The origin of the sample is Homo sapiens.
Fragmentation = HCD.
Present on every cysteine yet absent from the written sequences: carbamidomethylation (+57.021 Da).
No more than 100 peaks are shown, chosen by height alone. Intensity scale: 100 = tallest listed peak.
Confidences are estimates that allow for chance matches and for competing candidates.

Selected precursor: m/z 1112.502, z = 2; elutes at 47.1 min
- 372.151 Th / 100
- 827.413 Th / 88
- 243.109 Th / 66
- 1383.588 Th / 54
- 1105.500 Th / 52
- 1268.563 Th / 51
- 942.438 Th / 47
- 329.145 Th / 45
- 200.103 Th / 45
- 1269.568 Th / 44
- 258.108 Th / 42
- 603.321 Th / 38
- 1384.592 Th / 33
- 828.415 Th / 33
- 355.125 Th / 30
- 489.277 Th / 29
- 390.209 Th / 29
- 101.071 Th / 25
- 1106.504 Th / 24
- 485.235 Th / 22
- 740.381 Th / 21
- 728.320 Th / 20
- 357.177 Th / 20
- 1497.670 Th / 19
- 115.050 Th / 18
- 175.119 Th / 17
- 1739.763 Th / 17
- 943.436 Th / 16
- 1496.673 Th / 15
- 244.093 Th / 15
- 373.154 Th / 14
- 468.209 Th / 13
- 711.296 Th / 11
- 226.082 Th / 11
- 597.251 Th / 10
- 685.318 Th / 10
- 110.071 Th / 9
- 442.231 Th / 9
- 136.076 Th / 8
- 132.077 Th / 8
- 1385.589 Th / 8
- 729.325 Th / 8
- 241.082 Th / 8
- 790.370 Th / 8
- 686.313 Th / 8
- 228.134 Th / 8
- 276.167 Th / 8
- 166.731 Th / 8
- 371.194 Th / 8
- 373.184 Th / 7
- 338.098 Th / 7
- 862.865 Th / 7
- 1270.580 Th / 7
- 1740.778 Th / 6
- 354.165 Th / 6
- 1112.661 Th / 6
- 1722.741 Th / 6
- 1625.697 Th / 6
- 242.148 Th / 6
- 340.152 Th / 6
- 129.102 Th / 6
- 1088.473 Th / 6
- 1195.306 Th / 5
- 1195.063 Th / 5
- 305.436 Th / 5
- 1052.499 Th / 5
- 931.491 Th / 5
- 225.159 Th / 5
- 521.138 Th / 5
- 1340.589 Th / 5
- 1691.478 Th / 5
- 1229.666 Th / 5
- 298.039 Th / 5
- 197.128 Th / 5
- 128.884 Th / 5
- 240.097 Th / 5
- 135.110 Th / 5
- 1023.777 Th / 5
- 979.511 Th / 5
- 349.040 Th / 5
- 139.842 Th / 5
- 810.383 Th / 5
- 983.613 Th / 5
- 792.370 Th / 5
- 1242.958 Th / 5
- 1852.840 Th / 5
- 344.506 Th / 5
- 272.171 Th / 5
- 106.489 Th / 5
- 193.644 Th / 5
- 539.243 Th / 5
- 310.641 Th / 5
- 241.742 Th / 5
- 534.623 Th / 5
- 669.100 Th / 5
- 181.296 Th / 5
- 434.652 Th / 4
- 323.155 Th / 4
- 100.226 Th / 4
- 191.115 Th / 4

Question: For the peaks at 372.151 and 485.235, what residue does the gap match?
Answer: Gap 113.084: leucine or isoleucine (L/I), residue mass 113.084.

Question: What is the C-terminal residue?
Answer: Residue: arginine (R).

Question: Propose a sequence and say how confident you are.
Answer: {"(carb)-AQELNELDYYDSHNVNTR": 0.99}

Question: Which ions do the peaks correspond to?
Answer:
101.071 → Imm-Q
110.071 → Imm-H
115.050 → b(1)
136.076 → Imm-Y
175.119 → y(1)
226.082 → b(2)-NH3
228.134 → int. LN
240.097 → int. QE-H2O
243.109 → b(2)
244.093 → int. NE
258.108 → int. QE
276.167 → y(2)
355.125 → b(3)-NH3
357.177 → int. ELN
371.194 → int. QEL
372.151 → b(3)
373.154 → b(3) isotope
373.184 → y(3)-NH3
390.209 → y(3)
468.209 → b(4)-NH3
485.235 → b(4)
489.277 → y(4)
603.321 → y(5)
711.296 → b(6)-NH3
728.320 → b(6)
729.325 → b(6) isotope
740.381 → y(6)
810.383 → y(7)-NH3
827.413 → y(7)
828.415 → y(7) isotope
942.438 → y(8)
943.436 → y(8) isotope
1088.473 → y(9)-NH3
1105.500 → y(9)
1106.504 → y(9) isotope
1268.563 → y(10)
1269.568 → y(10) isotope
1270.580 → y(10) 2nd isotope
1383.588 → y(11)
1384.592 → y(11) isotope
1385.589 → y(11) 2nd isotope
1496.673 → y(12)
1497.670 → y(12) isotope
1722.741 → y(14)-NH3
1739.763 → y(14)
1740.778 → y(14) isotope
1852.840 → y(15)

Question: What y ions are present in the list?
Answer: y1, y2, y3, y4, y5, y6, y7, y8, y9, y10, y11, y12, y14 and y15.

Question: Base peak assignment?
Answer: Ion b(3) is the peak at m/z 372.151: the first 3 residues (AQE), charge 1+.

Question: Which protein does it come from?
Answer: Alpha-actinin-4 (ACTN4, O43707), residues 477 to 494.

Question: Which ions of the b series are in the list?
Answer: b1, b2, b3, b4 and b6.